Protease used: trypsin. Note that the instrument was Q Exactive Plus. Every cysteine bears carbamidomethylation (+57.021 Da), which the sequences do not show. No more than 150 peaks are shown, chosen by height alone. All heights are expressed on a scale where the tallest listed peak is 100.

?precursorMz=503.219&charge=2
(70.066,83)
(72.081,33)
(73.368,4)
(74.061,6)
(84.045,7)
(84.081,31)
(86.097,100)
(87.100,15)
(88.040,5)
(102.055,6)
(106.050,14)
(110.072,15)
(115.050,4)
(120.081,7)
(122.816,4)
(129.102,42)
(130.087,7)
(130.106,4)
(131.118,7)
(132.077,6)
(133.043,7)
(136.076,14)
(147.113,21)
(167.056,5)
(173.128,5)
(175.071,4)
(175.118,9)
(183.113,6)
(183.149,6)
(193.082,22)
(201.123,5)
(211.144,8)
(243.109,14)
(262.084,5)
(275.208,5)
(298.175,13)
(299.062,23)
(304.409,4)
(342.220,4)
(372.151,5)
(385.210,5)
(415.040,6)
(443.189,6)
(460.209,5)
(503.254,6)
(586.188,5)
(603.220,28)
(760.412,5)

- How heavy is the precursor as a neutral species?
  Neutral mass = 2 × (m/z − 1.00728) = 1004.423 Da.

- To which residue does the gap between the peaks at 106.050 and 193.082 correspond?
  The gap equals 87.032 and corresponds to serine (S), which has a residue mass of 87.032.

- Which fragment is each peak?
  106.050 = y1; 193.082 = y2; 243.109 = b2; 372.151 = b3; 443.189 = b4; 603.220 = b5; 88.040 = y1-H2O; 175.071 = y2-H2O; 385.210 = y4-H2O; 586.188 = b5-NH3; 173.128 = LS-CO internal; 183.113 = LS-H2O internal; 183.149 = PL-CO internal; 201.123 = LS internal; 211.144 = PL internal; 298.175 = PLS internal; 70.066 = imm P; 84.045 = imm E-H2O; 86.097 = imm L/I; 102.055 = imm E; 133.043 = imm C(cam); 87.100 = imm L/I isotope

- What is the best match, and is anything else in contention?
  NQEACPLSS - 0.99

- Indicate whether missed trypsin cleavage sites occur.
  Zero missed sites.

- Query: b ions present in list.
  b2, b3, b4 and b5.